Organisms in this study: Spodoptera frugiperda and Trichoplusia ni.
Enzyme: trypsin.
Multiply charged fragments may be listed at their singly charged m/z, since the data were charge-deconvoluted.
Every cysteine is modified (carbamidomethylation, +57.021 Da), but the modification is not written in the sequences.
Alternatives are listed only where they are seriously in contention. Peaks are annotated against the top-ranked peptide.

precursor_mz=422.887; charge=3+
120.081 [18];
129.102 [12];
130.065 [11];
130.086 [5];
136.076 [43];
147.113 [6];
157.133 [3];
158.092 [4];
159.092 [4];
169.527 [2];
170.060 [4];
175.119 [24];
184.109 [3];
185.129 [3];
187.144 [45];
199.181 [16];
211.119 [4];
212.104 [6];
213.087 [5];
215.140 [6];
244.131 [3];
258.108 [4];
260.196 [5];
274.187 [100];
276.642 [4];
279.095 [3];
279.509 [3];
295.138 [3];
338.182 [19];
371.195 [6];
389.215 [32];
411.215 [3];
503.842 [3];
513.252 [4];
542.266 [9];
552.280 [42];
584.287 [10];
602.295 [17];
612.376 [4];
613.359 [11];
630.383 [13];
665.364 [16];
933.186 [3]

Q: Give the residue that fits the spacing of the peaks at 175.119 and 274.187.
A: For a gap of 99.068, the match is valine (V), with residue mass 99.068.

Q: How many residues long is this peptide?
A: 10 amino acid residues.

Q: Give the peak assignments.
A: 175.119 = y1 +R | 274.187 = y2 +V | 389.215 = y3 +D | 552.280 = y4 +Y | 276.642 = y4²⁺ | 665.364 = y5 +L | 244.131 = b2 +DK | 602.295 = b5 +WTA | 158.092 = y1-NH3 | 513.252 = b4-H2O | 584.287 = b5-H2O | 157.133 = AL-CO internal | 185.129 = AL internal | 136.076 = immonium Y | 159.092 = immonium W

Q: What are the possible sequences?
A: DKWTALYDVR (confidence 99%)

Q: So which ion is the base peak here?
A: The signal at m/z 274.187 is annotated y2: the last 2 residues (VR), charge 1+.

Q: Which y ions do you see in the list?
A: y1, y2, y3, y4 and y5.

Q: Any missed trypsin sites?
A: Total missed: 1 (after K2).

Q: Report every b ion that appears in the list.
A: b2 and b5.